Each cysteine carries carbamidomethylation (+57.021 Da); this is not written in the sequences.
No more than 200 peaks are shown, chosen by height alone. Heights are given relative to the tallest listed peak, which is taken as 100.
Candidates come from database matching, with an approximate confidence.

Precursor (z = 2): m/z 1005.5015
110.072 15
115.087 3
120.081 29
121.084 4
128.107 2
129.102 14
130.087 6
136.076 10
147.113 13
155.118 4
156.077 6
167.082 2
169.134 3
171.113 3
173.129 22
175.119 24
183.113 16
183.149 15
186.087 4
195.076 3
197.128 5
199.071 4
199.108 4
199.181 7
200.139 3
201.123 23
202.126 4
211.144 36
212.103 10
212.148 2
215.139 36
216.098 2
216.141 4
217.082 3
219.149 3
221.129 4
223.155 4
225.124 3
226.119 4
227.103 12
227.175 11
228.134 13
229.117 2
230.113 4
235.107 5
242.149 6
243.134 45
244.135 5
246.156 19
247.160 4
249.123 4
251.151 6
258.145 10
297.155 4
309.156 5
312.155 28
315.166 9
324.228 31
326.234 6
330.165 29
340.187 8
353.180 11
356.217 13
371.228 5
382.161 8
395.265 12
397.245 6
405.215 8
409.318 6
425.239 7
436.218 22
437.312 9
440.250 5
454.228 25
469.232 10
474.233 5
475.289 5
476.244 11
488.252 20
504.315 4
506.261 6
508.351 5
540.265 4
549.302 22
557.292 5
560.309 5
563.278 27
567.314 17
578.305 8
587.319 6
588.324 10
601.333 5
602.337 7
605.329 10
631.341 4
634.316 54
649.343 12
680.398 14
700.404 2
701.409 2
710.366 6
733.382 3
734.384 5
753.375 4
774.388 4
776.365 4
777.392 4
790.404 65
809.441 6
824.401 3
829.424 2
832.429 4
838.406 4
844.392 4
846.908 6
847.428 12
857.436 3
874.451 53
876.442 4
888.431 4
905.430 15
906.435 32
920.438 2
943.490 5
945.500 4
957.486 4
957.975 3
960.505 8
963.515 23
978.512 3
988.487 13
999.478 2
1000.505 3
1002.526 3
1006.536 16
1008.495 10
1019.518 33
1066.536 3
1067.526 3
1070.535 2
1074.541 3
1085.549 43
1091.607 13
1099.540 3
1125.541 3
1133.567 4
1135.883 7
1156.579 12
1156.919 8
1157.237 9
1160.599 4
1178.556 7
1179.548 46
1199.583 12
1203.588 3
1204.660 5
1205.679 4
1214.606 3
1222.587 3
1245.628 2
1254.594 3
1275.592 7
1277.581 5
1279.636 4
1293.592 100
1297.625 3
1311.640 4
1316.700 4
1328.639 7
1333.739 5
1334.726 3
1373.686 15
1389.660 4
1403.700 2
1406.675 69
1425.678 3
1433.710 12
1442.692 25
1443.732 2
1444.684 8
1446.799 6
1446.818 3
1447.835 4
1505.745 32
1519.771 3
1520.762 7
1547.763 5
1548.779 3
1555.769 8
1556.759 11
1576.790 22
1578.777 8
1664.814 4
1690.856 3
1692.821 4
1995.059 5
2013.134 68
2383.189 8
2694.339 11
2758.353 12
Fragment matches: 120.081 [imm(F)], 121.084 [imm(F) isotope], 173.129 [a2], 175.119 [y1], 183.113 [b2-H2O], 201.123 [b2], 202.126 [b2 isotope], 246.156 [y2], 247.160 [y2 isotope], 474.233 [b5-H2O], 476.244 [y4], 563.278 [y5], 587.319 [b6-H2O], 605.329 [b6], 634.316 [y6], 700.404 [b7-H2O], 733.382 [y7], 790.404 [y8], 905.430 [y9], 1000.505 [y10-H2O], 1178.556 [y11]
Top candidate: VTFSGLLNCLDGVASTEAR [99%]
Modified residues: only the fixed ones
Molecular formula: C85H140N24O30S
Calculated mass: 2008.9888 Da
Matched intensity: 17%
Cleavages seen: 11 of 18
Residues whose order the peaks leave open: V1-T2, F3-L6, L7-N8, C9-L10, T16-E17

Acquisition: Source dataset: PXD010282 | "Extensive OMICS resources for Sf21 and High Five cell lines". Organisms in this study: Spodoptera frugiperda and Trichoplusia ni. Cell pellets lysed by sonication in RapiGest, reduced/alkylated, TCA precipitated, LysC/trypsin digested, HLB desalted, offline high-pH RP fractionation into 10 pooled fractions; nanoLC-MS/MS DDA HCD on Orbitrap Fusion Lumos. Recorded for this sample: strain: Sf21; material: cells; extract: tryptic peptides, high pH reversed-phase prefractionated; method: MaxQuant Andromeda peak list, HCD FTMS. Digestion: trypsin. Fragment m/z values are singly charged equivalents where a charge could be assigned, and as recorded otherwise.